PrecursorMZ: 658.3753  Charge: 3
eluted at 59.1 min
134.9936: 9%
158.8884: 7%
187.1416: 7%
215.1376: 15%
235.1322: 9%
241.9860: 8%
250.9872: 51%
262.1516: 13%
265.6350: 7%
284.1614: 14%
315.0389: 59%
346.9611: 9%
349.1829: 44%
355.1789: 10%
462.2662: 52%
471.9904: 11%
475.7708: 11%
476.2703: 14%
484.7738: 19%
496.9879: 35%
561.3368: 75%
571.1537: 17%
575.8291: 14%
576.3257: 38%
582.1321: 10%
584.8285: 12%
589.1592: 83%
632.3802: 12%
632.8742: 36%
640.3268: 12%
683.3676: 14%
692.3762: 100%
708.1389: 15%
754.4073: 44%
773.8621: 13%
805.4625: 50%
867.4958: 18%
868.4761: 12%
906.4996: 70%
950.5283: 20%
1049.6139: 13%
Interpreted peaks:
mz,ion
215.1376,int. LT
262.1516,y2
349.1829,y3
462.2662,y4
561.3368,y5
683.3676,b8
692.3762,y6
754.4073,b9
805.4625,y7
867.4958,b10
906.4996,y8
950.5283,b11-H2O
1049.6139,b12-H2O
Peptide matches:
* LPGGSSLAALTVTLMVLSSR, 0.99
Mods: none
Elemental formula: C86H153N23O27S
Calculated monoisotopic mass: 1972.1027 Da
Bond coverage: 10 of 19
Order not fixed by the main ion series: L1-A8, T11-V12, S19-R20

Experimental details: In terms of species, the sample is from Homo sapiens. enzyme=trypsin. For these spectra the fragmentation method was HCD.